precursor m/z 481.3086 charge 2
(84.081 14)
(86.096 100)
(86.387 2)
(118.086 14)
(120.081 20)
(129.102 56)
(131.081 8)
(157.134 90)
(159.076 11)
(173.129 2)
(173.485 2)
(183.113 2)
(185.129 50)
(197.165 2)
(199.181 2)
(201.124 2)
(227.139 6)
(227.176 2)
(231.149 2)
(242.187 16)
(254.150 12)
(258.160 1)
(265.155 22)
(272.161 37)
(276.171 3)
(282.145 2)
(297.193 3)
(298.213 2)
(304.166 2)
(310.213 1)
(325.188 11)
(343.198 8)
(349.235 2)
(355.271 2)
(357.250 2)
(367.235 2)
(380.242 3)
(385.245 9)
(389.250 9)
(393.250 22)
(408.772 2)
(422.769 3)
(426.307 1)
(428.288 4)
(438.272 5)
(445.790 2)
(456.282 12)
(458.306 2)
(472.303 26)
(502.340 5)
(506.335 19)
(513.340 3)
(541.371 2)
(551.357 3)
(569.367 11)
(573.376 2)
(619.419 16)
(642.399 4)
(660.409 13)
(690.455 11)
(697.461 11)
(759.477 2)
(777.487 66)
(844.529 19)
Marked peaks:
mz,ion
84.081,immonium K-NH3
86.096,immonium L/I
118.086,y1
120.081,immonium F
131.081,int. SA-CO
157.134,a2
159.076,int. SA
173.129,int. LS-CO
183.113,int. LS-H2O
185.129,b2
199.181,int. LL-CO
201.124,int. LS
227.176,int. LL
242.187,int. LK
254.150,b3-H2O
265.155,y2
272.161,b3
276.171,int. KF
298.213,int. ALL
310.213,y5++
325.188,b4-H2O
343.198,b4
349.235,b7++
355.271,int. LLK
380.242,y7-H2O++
385.245,int. LSAL
389.250,y7++
393.250,y3
422.769,b8++
426.307,int. ALLK
428.288,a5
438.272,b5-H2O
445.790,y8++
456.282,b5
472.303,precursor-H2O++
502.340,int. LLKF
506.335,y4
541.371,a6
551.357,b6-H2O
569.367,b6
619.419,y5
690.455,y6
697.461,b7
759.477,y7-H2O
777.487,y7
844.529,b8
Best candidate: ALSALLKFV [near certain]
PTMs: none | Theoretical neutral mass: 960.6008 Da | Backbone bonds with an ion: 8 of 8 | Protein match: Nucleolar complex protein 4 homolog (NOC4L, Q9BVI4) | Location: 118-126 | Protein's organism: Homo sapiens | Precursor neutral mass: 960.603 Da

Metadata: In terms of species, the sample is from Homo sapiens. Undigested sample; no protease applied. The spectra come from Orbitrap Fusion, and fragmentation was by HCD.